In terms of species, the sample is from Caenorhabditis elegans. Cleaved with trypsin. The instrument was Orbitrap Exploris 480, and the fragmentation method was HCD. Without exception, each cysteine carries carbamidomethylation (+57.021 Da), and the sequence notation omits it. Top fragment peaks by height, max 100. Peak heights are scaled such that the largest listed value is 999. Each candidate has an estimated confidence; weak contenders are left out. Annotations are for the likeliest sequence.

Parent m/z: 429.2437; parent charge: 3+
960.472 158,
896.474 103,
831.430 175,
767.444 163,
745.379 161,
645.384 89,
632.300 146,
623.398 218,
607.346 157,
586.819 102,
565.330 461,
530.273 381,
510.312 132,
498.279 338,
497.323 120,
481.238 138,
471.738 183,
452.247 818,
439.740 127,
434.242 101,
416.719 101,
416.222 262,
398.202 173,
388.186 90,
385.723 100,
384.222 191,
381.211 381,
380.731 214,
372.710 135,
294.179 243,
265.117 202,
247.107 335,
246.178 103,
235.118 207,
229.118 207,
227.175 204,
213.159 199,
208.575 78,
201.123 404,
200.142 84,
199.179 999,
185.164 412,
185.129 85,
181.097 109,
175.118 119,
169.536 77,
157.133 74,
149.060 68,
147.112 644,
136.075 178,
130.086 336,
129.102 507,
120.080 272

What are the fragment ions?
147.112: y1, 246.178: y2, 607.346: y5, 372.710: y6^2+, 831.430: y7, 416.222: y7^2+, 960.472: y8, 530.273: y9^2+, 586.819: y10^2+, 227.175: b2, 129.102: y1-H2O, 130.086: y1-NH3, 384.222: y7-CH4SO^2+, 896.474: y8-CH4SO, 471.738: y8-H2O^2+, 498.279: y9-CH4SO^2+, 199.179: a2

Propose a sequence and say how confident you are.
LLVESHM[Oxidation]ITVK (confidence 99%)